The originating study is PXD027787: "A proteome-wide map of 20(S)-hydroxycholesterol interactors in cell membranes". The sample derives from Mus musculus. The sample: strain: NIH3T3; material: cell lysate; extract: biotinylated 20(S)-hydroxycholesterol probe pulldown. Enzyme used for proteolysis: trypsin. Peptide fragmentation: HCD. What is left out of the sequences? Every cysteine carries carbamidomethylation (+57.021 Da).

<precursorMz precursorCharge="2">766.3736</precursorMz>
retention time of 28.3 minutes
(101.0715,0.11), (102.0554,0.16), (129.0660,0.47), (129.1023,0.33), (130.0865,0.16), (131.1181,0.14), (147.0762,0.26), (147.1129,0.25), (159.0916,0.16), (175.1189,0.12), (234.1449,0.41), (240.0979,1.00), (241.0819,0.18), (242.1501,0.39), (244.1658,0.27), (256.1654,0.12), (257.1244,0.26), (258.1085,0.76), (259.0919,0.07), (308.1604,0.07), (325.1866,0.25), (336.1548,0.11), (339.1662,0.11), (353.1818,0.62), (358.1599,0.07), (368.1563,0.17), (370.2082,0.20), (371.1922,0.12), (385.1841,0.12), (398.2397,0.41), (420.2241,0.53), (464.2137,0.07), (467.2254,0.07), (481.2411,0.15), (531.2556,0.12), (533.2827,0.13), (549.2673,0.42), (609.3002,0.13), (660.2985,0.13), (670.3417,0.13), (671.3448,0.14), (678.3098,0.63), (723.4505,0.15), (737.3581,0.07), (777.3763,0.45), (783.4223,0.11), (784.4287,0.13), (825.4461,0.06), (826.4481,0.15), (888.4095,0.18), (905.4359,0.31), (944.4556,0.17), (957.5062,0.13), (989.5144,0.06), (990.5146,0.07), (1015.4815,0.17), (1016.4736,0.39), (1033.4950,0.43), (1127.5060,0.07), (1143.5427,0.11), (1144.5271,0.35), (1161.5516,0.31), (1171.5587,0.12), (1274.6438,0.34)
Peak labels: y1 = 147.11, y2 = 234.14, y3 = 420.22, y4 = 549.27, y5 = 678.31, y6 = 777.38, y7 = 905.44, y8 = 1033.50, y9 = 1161.55, y10 = 1274.64, b2 = 258.11, b3 = 371.19, y1-H2O = 129.10, y1-NH3 = 130.09, y4-H2O = 531.26, y5-H2O = 660.30, y7-NH3 = 888.41, y8-H2O = 1015.48, y8-NH3 = 1016.47, y9-H2O = 1143.54, y9-NH3 = 1144.53, b2-H2O = 240.10, b2-NH3 = 241.08, b3-H2O = 353.18, b4-H2O = 481.24, b5-H2O = 609.30, b6-H2O = 737.36, a1 = 102.06, int QL = 242.15, int QQ = 257.12, int EE = 259.09, int VEE = 358.16, int QLQ = 370.21, int QQQ = 385.18, imm(Q) = 101.07, imm(W) = 159.09
Likeliest peptide: EQLQQQVEEWSK, 0.99
Precursor mass error: +0.8 ppm
Explained intensity: 71%
Bond coverage: 10 of 11
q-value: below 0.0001